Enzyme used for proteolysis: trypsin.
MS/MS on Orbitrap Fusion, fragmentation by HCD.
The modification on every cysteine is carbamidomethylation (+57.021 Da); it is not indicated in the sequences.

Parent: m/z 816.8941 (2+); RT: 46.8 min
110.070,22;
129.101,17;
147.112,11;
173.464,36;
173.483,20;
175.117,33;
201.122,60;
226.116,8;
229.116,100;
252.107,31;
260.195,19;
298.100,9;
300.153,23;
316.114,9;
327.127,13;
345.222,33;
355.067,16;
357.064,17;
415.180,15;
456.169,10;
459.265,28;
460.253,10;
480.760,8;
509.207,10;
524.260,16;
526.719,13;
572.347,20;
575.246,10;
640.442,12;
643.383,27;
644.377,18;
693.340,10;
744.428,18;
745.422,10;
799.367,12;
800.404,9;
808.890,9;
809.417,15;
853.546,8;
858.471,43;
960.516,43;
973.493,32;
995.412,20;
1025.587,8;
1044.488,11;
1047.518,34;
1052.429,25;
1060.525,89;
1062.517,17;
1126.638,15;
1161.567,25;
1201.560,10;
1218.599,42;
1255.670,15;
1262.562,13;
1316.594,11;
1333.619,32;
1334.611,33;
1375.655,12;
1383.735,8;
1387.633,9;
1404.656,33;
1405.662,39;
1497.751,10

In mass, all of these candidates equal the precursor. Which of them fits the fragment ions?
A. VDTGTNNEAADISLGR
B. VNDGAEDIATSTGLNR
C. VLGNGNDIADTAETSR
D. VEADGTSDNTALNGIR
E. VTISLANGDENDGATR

D, VEADGTSDNTALNGIR. Totals of matched b and y ions: 2 for A, 2 for B, 1 for C, 16 for D and 2 for E.

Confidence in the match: 0.99
Fragment annotation:
175.12 y(1)
201.12 a(2)
229.12 b(2)
298.10 EAD-H2O internal
300.15 b(3)
316.11 EAD internal
345.22 y(3)
415.18 b(4)
459.27 y(4)
572.35 y(5)
643.38 y(6)
744.43 y(7)
858.47 y(8)
973.49 y(9)
1060.53 y(10)
1161.57 y(11)
1201.56 y(12)-NH3
1218.60 y(12)
1316.59 y(13)-NH3
1333.62 y(13)
1334.61 y(13) M+1
1387.63 y(14)-NH3
1404.66 y(14)
1405.66 y(14) M+1